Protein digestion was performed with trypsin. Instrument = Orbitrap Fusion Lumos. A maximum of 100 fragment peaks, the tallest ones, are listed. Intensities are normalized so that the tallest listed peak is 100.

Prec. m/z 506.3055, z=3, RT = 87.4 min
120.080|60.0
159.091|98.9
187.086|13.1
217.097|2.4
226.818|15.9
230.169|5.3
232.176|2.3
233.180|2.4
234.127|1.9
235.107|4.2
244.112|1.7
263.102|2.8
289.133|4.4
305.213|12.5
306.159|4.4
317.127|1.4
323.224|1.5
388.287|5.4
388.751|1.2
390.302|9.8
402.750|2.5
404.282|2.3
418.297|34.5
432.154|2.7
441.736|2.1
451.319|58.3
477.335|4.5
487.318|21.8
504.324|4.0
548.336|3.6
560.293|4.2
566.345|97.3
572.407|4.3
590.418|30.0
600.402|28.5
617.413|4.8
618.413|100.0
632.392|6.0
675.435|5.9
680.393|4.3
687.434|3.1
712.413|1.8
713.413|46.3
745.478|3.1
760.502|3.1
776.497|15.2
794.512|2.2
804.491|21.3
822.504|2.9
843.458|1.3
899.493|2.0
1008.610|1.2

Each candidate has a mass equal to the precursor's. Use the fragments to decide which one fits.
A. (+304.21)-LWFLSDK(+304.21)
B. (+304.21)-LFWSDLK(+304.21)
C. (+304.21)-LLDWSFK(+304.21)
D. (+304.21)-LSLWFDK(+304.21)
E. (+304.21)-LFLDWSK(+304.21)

(D)

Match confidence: 98%
Explained peaks:
y1	451.319
y2	566.345
y3	713.413
y4	899.493
b1	418.297
b3	618.413
b4	804.491
y2-H2O	548.336
y4-NH3^2	441.736
b2-H2O	487.318
b3-H2O	600.402
a1	390.302
a2	477.335
a3	590.418
a4	776.497
int FD-CO	235.107
int FD	263.102
imm. F	120.080
imm. W	159.091
tag ion	305.213